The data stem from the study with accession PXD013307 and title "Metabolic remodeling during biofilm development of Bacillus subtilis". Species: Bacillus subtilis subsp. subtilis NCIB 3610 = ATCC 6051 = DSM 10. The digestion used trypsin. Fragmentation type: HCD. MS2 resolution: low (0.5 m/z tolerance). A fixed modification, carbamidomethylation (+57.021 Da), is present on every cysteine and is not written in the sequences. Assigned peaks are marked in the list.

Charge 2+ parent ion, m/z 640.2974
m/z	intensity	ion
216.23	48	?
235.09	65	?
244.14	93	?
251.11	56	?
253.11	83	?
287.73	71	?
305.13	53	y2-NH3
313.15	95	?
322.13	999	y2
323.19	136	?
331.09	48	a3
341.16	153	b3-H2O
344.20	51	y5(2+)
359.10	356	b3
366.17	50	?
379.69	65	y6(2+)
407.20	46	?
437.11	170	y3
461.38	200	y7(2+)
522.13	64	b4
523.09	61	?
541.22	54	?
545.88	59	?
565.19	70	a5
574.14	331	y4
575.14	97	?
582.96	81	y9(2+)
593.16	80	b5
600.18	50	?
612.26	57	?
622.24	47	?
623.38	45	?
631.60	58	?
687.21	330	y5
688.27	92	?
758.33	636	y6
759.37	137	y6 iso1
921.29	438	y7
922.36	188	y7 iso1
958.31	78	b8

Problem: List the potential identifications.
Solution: DGWYALHDFR
How sure: 99%
Close rivals: none

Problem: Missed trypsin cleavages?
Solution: None were missed.

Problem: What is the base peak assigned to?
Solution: The ion at m/z 322.13 is y2, corresponding to the last 2 residues (FR), charge 1+.

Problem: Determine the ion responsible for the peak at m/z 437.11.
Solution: The ion y3 gives the peak at m/z 437.11; it corresponds to the last 3 residues (DFR), charge 1+.